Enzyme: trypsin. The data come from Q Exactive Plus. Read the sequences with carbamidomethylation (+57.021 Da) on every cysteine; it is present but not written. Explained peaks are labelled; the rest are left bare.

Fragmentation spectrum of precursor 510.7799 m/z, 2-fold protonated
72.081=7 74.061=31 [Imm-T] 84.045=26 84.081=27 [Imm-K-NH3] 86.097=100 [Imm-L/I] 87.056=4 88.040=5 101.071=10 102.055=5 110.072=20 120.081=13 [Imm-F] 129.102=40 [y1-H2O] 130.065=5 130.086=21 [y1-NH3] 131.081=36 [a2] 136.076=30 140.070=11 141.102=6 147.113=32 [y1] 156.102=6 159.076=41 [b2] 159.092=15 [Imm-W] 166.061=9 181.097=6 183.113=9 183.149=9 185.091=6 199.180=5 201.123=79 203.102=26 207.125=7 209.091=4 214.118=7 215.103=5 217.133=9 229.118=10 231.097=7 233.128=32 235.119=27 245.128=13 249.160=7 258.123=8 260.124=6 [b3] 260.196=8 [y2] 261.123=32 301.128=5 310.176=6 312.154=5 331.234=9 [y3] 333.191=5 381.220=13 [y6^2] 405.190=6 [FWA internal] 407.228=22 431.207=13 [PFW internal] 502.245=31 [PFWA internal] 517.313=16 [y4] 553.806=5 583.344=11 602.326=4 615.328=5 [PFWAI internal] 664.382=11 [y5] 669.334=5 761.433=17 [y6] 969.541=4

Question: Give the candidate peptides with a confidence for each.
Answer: SATPFWAIK (confidence 99%)

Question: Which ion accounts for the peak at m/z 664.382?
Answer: m/z 664.382 corresponds to y5, i.e. the last 5 residues (FWAIK), charge 1+.

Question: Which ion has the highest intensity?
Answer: The peak at m/z 86.097 comes from Imm-L/I, that is, the immonium ion of leucine or isoleucine.

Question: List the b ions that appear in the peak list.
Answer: b2 and b3.